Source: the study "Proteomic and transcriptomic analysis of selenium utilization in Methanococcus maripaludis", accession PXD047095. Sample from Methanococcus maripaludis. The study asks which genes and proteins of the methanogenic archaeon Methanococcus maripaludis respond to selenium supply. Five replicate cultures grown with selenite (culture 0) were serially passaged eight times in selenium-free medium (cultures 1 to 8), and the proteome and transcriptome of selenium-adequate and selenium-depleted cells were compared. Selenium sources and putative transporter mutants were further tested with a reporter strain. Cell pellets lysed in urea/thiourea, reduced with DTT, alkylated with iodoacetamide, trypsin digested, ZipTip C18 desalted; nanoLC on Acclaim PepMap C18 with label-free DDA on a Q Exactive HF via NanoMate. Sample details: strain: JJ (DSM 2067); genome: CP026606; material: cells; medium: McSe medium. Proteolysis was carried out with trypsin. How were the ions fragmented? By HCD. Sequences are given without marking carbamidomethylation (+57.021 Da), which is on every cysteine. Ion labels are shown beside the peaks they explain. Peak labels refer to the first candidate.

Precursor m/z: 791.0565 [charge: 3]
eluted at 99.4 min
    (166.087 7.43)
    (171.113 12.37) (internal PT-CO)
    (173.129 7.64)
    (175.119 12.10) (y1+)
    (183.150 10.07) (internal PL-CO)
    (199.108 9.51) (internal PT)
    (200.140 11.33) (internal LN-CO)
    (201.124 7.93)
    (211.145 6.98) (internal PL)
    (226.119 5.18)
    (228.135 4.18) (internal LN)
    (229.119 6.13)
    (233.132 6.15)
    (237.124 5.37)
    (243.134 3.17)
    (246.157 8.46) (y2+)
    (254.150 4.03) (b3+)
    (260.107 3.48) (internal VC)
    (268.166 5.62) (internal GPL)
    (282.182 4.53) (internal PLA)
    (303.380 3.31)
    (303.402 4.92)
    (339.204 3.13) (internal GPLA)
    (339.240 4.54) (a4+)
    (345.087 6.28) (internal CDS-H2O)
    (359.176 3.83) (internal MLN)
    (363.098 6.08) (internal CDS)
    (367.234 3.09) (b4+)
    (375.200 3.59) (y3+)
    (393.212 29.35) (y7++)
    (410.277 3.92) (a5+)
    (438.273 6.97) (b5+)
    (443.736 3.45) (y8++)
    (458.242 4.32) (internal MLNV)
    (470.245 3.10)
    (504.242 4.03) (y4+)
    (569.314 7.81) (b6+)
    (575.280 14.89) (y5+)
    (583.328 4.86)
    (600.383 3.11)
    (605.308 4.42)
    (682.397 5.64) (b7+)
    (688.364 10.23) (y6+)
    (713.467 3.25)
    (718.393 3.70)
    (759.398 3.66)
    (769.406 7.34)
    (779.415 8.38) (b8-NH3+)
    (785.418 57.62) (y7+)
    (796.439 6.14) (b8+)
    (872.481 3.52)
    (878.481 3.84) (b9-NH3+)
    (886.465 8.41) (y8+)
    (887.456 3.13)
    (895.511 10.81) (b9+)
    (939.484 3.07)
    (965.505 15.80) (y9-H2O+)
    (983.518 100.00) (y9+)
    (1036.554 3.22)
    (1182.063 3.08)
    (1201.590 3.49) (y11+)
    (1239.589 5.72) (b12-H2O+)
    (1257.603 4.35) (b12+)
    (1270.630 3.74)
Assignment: VGPLAMLNVCDSMPTPLAEEAR [99%]
PTMs: only the fixed ones; Share of listed intensity explained: 80%; Bond coverage: 18 of 21; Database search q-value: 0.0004; Measured neutral mass: 2370.148 Da; Residues the ladder does not order: V1-P3, C10-D11